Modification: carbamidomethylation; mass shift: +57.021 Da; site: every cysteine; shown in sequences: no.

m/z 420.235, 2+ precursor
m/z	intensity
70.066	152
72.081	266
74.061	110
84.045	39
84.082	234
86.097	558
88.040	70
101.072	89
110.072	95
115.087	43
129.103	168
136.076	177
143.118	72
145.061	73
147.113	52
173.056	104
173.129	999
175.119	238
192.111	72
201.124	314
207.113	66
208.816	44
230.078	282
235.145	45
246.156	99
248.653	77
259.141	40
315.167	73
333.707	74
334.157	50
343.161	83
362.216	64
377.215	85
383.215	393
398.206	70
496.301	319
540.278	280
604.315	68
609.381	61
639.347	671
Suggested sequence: DGGLIHAR isolated at M+1 (prob. 90%); TVVYTTR (prob. 5%)
Another sequence also explains some of the peaks.
Modified residues: none; Theoretical neutral mass: 837.4457 Da; Intensity explained: 39%; Backbone bonds with an ion: 7 of 7; Stretches of unproven order: none
Annotated peaks for the leading candidate:
86.097  imm L/I
88.040  a1
110.072  imm H
145.061  a2
173.056  b2
175.119  y1
230.078  b3
246.156  y2
248.653  y4(2+)
315.167  a4
333.707  y6(2+)
343.161  b4
362.216  y7(2+)
383.215  y3
496.301  y4
609.381  y5

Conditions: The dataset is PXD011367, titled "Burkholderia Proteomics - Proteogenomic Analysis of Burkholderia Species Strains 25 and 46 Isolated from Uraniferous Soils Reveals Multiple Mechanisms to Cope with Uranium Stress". Organism: Burkholderia sp. H5.7(2011). Conditions of this sample: strain: SRS-46; genome: SAMN08567954; material: cells; treatment: untreated (no uranium); dose: 0 µM uranium; time: 1 day; medium: 4 M medium with 0.04% yeast extract. Digestion protease: trypsin. Instrument = Q Exactive.